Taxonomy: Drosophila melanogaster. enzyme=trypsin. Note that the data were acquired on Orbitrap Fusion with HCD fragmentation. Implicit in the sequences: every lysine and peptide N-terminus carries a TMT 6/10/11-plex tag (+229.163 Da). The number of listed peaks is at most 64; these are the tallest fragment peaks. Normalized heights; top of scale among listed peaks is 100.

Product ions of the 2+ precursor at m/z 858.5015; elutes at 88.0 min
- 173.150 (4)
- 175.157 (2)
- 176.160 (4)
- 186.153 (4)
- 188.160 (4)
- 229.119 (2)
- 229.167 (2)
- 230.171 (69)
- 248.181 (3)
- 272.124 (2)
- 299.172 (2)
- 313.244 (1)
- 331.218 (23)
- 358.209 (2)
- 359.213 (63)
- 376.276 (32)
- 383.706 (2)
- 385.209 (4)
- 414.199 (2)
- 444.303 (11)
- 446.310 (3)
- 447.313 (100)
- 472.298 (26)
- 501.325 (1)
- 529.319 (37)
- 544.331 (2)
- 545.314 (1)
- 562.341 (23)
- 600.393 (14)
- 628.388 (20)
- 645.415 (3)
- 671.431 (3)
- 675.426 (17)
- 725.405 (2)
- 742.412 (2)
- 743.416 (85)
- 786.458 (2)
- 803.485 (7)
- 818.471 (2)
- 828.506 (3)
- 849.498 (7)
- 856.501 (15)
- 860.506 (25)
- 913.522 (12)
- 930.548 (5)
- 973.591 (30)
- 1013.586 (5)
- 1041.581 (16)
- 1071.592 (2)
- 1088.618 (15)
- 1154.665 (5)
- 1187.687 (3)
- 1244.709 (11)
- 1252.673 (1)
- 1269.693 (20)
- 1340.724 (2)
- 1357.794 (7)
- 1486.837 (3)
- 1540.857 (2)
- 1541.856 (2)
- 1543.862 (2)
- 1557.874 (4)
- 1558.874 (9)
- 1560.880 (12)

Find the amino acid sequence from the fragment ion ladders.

The neutral mass calculated from the precursor m/z 858.5015 and charge 2+ is 1714.988 Da.

Beginning at water plus a proton (19.018), read the y ions from the C-terminus:
y1 376.276: +357.258 = K(+229.16)
y2 447.313: +71.037 = A
y3 562.341: +115.028 = D
y4 675.426: +113.085 = L/I
y5 803.485: +128.059 = Q
y6 860.506: +57.021 = G
y7 973.591: +113.085 = L/I
y8 1088.618: +115.027 = D
y9 1187.687: +99.069 = V
y10 1244.709: +57.022 = G
y11 1357.794: +113.085 = L/I
From the last y ion up to MH+: 358.20 = E with the terminal +229.16

b ladder, read from the N-terminal end, beginning with a proton (1.007):
b1 359.213: +358.206 = E with the terminal +229.16
b2 472.298: +113.085 = L/I
b3 529.319: +57.021 = G
b4 628.388: +99.069 = V
b5 743.416: +115.028 = D
b6 856.501: +113.085 = L/I
b7 913.522: +57.021 = G
b8 1041.581: +128.059 = Q
b9 1154.665: +113.084 = L/I
b10 1269.693: +115.028 = D
b11 1340.724: +71.031 = A
Remainder from the last b ion to MH+ minus water: 357.26 = K(+229.16)

The matched peptide is ELGVDLGQLDAK, calculated mass 1714.987 Da. The mass differences alone cannot distinguish L from I.

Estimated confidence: very strong, 99%
Peaks accounted for: 229.119 is DL internal | 230.171 is cleaved tag | 272.124 is GVD internal | 299.172 is LGQ internal | 331.218 is a1 | 359.213 is b1 | 376.276 is y1 | 385.209 is LGVD internal | 414.199 is DLGQ internal | 444.303 is a2 | 447.313 is y2 | 472.298 is b2 | 501.325 is a3 | 529.319 is b3 | 544.331 is y3-H2O | 545.314 is y3-NH3 | 562.341 is y3 | 600.393 is a4 | 628.388 is b4 | 675.426 is y4 | 725.405 is b5-H2O | 743.416 is b5 | 786.458 is y5-NH3 | 803.485 is y5 | 828.506 is a6 | 849.498 is parent-H2O 2+ | 856.501 is b6 | 860.506 is y6 | 913.522 is b7 | 973.591 is y7 | 1013.586 is a8 | 1041.581 is b8 | 1071.592 is y8-NH3 | 1088.618 is y8 | 1154.665 is b9 | 1187.687 is y9 | 1244.709 is y10 | 1252.673 is b10-NH3 | 1269.693 is b10 | 1340.724 is b11 | 1357.794 is y11